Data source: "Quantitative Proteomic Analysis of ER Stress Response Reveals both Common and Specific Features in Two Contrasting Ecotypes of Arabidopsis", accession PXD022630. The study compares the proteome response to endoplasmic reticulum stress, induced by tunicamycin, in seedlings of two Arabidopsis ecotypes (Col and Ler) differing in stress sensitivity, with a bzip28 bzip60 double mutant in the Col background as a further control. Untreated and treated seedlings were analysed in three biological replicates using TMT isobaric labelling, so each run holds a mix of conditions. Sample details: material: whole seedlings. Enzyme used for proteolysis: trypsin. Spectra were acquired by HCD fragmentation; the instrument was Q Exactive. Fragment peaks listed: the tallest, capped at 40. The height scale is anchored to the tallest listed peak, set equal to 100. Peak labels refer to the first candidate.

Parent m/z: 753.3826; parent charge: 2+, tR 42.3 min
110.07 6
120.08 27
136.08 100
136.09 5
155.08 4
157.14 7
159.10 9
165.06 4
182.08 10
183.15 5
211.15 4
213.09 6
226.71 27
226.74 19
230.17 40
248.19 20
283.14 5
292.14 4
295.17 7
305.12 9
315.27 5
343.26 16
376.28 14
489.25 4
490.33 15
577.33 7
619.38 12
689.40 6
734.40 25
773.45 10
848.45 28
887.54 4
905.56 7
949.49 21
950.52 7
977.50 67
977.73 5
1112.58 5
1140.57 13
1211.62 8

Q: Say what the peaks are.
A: y1 at 182.08 | y2 at 295.17 | b1 at 343.26 | b2 at 490.33 | b3 at 619.38 | b4 at 734.40 | b5 at 848.45 | b6 at 977.50 | b7 at 1140.57 | a1 at 315.27 | a6 at 949.49 | immonium F at 120.08 | immonium Y at 136.08 | whole tag at 230.17

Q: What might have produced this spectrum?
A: [TMT6plex]-LFEDNEYALY
Probability correct: 99%